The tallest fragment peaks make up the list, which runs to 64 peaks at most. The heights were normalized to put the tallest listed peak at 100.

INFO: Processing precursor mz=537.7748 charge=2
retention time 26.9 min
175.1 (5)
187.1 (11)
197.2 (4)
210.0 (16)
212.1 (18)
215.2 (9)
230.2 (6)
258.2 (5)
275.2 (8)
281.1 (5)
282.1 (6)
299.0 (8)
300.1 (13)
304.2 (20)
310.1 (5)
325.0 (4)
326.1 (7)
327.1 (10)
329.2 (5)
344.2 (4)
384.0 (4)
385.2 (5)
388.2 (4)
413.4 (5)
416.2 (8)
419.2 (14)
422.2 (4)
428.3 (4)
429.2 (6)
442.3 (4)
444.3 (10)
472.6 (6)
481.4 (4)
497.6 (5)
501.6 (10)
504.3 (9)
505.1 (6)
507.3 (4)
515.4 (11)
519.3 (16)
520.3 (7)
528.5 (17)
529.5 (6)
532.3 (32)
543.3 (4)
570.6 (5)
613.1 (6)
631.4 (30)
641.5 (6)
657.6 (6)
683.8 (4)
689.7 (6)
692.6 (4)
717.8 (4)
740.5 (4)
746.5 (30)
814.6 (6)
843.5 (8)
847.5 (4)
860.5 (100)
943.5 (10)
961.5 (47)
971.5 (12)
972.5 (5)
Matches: {"LTNDVLDER": "confident, 99%"}
Modified residues: none; Formula: C44H75N13O18; Calculated mass: 1073.5353 Da; Error: -0.2 ppm; Matched intensity: 51%; Cleavages seen: 8 of 8; Precursor neutral mass: 1073.535 Da; Residues whose order the peaks leave open: none
Fragment assignments:
175.1 y1
304.2 y2
419.2 y3
532.3 y4
631.4 y5
746.5 y6
860.5 y7
961.5 y8
481.4 y8++
215.2 b2
329.2 b3
444.3 b4
543.3 b5
843.5 y7-NH3
943.5 y8-H2O
197.2 b2-H2O
187.1 a2

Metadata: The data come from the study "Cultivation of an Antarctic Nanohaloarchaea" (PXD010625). The digestion used trypsin. Instrument used: Orbitrap Fusion Lumos. The fragment scans are low resolution (about ±0.5 m/z).